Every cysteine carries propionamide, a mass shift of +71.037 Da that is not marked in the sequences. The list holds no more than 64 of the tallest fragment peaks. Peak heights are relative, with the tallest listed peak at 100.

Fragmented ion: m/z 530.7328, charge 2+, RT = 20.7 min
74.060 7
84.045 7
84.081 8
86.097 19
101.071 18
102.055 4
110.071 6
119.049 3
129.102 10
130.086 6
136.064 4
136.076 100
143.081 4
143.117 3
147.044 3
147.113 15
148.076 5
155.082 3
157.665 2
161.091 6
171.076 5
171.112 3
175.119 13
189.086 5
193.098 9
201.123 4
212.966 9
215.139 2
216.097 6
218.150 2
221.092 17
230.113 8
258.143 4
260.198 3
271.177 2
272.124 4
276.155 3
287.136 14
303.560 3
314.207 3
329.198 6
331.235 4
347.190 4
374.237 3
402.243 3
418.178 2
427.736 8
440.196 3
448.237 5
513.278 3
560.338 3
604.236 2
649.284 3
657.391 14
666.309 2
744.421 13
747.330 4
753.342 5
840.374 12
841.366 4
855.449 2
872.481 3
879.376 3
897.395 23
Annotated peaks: 147.113 y1 +K, 276.155 y2 +E, 347.190 y3 +A, 448.237 y4 +T, 666.309 y5 +W[Dioxidation], 753.342 y6 +S, 840.374 y7 +S, 897.395 y8 +G, 221.092 b2 +YG, 129.102 y1-H2O, 130.086 y1-NH3, 258.143 y2-H2O, 649.284 y5-NH3, 879.376 y8-H2O, 440.196 y8-H2O++, 193.098 a2, 74.060 imm. T, 84.045 imm. E-H2O, 84.081 imm. K-NH3, 102.055 imm. E, 136.076 imm. Y
Proposed peptides:
#1 YGSSW[Dioxidation]TAEK (0.90)
Modifications: dioxidation on W5
Monoisotopic mass: 1059.4509 Da
Share of listed intensity explained: 52%
Protein: Neprilysin (MME, E1BPL8)
Location: 178-186
Organism: Bos taurus
Measured neutral mass: 1059.451 Da

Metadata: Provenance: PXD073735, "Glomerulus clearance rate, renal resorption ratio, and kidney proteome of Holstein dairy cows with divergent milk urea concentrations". Sample source (organism): Bos taurus. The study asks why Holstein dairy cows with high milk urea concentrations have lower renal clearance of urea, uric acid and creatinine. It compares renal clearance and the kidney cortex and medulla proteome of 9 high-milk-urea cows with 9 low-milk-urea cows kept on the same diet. The sample: strain: German Holstein; material: kidney cortex and medulla; medium: total mixed ration, 15% crude protein. Proteins were subjected to digestion with trypsin. Instrument | Q Exactive HF.